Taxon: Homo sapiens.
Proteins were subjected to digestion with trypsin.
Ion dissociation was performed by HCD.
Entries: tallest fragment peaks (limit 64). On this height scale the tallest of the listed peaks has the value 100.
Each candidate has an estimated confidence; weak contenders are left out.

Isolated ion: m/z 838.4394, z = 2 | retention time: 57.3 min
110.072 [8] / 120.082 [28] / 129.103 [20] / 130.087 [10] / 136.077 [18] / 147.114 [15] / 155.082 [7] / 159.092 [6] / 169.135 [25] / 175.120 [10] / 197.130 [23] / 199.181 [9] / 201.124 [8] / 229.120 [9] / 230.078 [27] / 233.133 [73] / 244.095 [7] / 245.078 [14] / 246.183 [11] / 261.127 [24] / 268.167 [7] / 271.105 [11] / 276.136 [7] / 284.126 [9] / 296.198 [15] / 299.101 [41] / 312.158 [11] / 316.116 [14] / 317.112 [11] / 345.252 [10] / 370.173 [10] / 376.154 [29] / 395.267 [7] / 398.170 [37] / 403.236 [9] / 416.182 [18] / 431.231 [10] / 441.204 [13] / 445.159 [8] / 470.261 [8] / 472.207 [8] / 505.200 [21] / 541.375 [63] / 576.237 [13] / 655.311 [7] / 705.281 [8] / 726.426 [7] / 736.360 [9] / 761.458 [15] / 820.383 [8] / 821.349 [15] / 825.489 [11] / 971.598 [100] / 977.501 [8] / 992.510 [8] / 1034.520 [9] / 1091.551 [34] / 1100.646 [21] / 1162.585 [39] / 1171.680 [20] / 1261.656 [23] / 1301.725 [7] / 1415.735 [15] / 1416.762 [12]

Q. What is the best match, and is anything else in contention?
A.
#1 M(+15.99)IDEAEPLGYPVVVK - confident, 99%

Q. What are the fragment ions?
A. y1-H2O 129.103; y1-NH3 130.087; Imm-Y 136.077; y1 147.114; b2-CH4SO 197.130; int(ID-CO) 201.124; int(ID) 229.120; a2 233.133; int(DE) 245.078; y2 246.183; b2 261.127; int(PLG) 268.167; int(PVV) 296.198; b3-CH4SO 312.158; int(DEA) 316.116; y3 345.252; b3 376.154; int(PVVV) 395.267; int(PLGY) 431.231; b4-CH4SO 441.204; int(DEAE) 445.159; b4 505.200; y5 541.375; b5 576.237; b6 705.281; y7 761.458; y9 971.598; y10 1100.646; y11 1171.680

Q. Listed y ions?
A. y1, y2, y3, y5, y7, y9, y10 and y11.

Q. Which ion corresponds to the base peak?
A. m/z 971.598 represents y9, namely the last 9 residues (PLGYPVVVK), charge 1+.

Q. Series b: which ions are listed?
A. b2, b3, b4, b5 and b6.